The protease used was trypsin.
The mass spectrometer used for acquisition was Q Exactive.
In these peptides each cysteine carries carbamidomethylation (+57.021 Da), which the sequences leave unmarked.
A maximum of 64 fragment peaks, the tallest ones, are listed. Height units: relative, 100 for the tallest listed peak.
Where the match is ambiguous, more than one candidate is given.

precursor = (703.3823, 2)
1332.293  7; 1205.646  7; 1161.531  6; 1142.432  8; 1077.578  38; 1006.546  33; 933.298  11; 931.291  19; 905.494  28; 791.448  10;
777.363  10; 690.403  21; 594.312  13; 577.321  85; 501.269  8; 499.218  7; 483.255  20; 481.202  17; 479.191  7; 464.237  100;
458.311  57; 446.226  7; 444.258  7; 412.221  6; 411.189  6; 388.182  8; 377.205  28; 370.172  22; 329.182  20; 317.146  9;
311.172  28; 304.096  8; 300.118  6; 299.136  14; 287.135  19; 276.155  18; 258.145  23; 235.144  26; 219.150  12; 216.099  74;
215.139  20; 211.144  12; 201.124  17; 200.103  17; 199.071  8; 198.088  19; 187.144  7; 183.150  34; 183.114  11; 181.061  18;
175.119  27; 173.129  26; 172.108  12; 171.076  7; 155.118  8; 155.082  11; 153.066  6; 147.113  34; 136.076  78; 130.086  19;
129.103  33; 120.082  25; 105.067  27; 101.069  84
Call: ISQATNTIISTEK 99%
PTMs: none
Elemental formula: C59H104N16O23
Theoretical neutral mass: 1404.7460 Da
Explained intensity: 58%
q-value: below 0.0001
Marked peaks: 147.113 (y1) | 276.155 (y2) | 377.205 (y3) | 464.237 (y4) | 577.321 (y5) | 690.403 (y6) | 791.448 (y7) | 905.494 (y8) | 1006.546 (y9) | 1077.578 (y10) | 1205.646 (y11) | 201.124 (b2) | 329.182 (b3) | 501.269 (b5) | 129.103 (y1-H2O) | 130.086 (y1-NH3) | 258.145 (y2-H2O) | 446.226 (y4-H2O) | 594.312 (y11-H2O^2+) | 183.114 (b2-H2O) | 311.172 (b3-H2O) | 483.255 (b5-H2O) | 173.129 (a2) | 172.108 (QA-CO internal) | 187.144 (TI-CO internal) | 198.088 (SQ-H2O internal) | 200.103 (QA internal) | 215.139 (TI internal) | 216.099 (SQ internal) | 287.135 (SQA internal) | 299.136 (TNT-H2O internal) | 317.146 (TNT internal) | 388.182 (SQAT internal)